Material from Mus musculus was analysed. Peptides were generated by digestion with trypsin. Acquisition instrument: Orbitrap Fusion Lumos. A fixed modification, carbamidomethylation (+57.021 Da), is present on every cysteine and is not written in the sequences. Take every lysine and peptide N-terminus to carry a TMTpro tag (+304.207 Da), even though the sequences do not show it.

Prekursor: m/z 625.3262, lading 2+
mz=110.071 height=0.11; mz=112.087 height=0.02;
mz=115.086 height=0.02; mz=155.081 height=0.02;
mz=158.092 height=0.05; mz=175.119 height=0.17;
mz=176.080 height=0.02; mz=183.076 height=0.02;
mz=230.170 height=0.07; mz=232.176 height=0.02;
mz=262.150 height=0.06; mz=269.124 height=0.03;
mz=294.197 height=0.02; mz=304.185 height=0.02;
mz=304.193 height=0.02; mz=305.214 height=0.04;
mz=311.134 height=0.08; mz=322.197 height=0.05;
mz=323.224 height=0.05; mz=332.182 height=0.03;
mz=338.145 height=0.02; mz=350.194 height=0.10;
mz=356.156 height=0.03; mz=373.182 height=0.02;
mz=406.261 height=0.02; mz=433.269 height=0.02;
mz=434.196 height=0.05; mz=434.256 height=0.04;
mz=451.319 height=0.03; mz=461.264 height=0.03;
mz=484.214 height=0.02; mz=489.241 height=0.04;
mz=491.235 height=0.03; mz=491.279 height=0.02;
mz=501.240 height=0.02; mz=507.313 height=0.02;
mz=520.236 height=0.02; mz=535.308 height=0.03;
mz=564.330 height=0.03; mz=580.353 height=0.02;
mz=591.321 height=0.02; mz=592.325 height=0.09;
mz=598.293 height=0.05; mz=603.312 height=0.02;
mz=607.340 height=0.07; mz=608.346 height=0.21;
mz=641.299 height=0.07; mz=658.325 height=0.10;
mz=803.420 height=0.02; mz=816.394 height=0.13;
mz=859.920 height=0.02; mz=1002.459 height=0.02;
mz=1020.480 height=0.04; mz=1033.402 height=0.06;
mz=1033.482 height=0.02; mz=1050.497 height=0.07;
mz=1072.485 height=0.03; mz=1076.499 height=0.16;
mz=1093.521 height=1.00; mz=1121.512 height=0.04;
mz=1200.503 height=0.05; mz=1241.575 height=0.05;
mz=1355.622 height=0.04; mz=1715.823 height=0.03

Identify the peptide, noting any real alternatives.
EGTPGGGSQR (near certain)

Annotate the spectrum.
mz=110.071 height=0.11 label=unassigned; mz=112.087 height=0.02 label=immonium R-NH3;
mz=115.086 height=0.02 label=unassigned; mz=155.081 height=0.02 label=unassigned;
mz=158.092 height=0.05 label=y1-NH3; mz=175.119 height=0.17 label=y1;
mz=176.080 height=0.02 label=unassigned; mz=183.076 height=0.02 label=unassigned;
mz=230.170 height=0.07 label=unassigned; mz=232.176 height=0.02 label=unassigned;
mz=262.150 height=0.06 label=unassigned; mz=269.124 height=0.03 label=unassigned;
mz=294.197 height=0.02 label=unassigned; mz=304.185 height=0.02 label=unassigned;
mz=304.193 height=0.02 label=unassigned; mz=305.214 height=0.04 label=intact tag;
mz=311.134 height=0.08 label=unassigned; mz=322.197 height=0.05 label=unassigned;
mz=323.224 height=0.05 label=unassigned; mz=332.182 height=0.03 label=unassigned;
mz=338.145 height=0.02 label=unassigned; mz=350.194 height=0.10 label=unassigned;
mz=356.156 height=0.03 label=unassigned; mz=373.182 height=0.02 label=y3-NH3;
mz=406.261 height=0.02 label=a1; mz=433.269 height=0.02 label=unassigned;
mz=434.196 height=0.05 label=unassigned; mz=434.256 height=0.04 label=b1;
mz=451.319 height=0.03 label=unassigned; mz=461.264 height=0.03 label=unassigned;
mz=484.214 height=0.02 label=unassigned; mz=489.241 height=0.04 label=unassigned;
mz=491.235 height=0.03 label=unassigned; mz=491.279 height=0.02 label=b2;
mz=501.240 height=0.02 label=unassigned; mz=507.313 height=0.02 label=unassigned;
mz=520.236 height=0.02 label=unassigned; mz=535.308 height=0.03 label=unassigned;
mz=564.330 height=0.03 label=a3; mz=580.353 height=0.02 label=unassigned;
mz=591.321 height=0.02 label=unassigned; mz=592.325 height=0.09 label=b3;
mz=598.293 height=0.05 label=unassigned; mz=603.312 height=0.02 label=unassigned;
mz=607.340 height=0.07 label=unassigned; mz=608.346 height=0.21 label=unassigned;
mz=641.299 height=0.07 label=y7-NH3; mz=658.325 height=0.10 label=y7;
mz=803.420 height=0.02 label=b6; mz=816.394 height=0.13 label=y9;
mz=859.920 height=0.02 label=unassigned; mz=1002.459 height=0.02 label=unassigned;
mz=1020.480 height=0.04 label=unassigned; mz=1033.402 height=0.06 label=unassigned;
mz=1033.482 height=0.02 label=unassigned; mz=1050.497 height=0.07 label=unassigned;
mz=1072.485 height=0.03 label=unassigned; mz=1076.499 height=0.16 label=unassigned;
mz=1093.521 height=1.00 label=unassigned; mz=1121.512 height=0.04 label=unassigned;
mz=1200.503 height=0.05 label=unassigned; mz=1241.575 height=0.05 label=unassigned;
mz=1355.622 height=0.04 label=unassigned; mz=1715.823 height=0.03 label=unassigned

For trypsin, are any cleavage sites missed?
There are none.

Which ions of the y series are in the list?
y1, y7 and y9.